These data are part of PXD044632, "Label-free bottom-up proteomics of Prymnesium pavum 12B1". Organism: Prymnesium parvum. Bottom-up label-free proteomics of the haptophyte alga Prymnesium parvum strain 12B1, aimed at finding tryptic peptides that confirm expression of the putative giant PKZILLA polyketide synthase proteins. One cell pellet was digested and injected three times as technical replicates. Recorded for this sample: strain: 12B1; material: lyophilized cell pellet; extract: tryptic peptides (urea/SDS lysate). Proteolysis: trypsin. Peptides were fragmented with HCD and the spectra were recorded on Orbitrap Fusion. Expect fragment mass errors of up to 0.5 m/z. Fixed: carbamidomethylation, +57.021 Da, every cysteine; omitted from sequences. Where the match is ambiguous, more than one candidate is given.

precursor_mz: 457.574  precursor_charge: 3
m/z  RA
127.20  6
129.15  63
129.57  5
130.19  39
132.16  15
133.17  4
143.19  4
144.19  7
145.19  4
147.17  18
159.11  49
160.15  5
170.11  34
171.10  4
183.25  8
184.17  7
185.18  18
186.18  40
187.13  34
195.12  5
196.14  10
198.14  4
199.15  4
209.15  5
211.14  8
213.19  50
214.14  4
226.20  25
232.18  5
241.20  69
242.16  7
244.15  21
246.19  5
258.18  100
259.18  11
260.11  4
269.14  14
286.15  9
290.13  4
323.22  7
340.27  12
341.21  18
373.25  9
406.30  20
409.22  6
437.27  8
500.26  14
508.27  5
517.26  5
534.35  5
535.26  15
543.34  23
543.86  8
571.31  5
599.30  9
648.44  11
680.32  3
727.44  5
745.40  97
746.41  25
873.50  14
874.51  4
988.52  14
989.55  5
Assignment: WVPDKPLECVK
Match confidence: 0.99
Chemical formula: C63H99N15O17S; Intensity explained: 47%; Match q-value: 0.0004; Precursor neutral mass: 1369.700 Da; Order not shown by the fragments: W1-V2
Fragment assignments: y1-H2O 129.15, y1 147.17, imm. W 159.11, y2 246.19, a2 258.18, b2 286.15, y6^2+ 373.25, y3 406.30, y7^2+ 437.27, y4-H2O 517.26, y9-H2O^2+ 534.35, y4 535.26, y9^2+ 543.34, y5 648.44, y6-H2O 727.44, y6 745.40, y6 iso1 746.41, y7 873.50, y7 iso1 874.51, y8 988.52, y8 iso1 989.55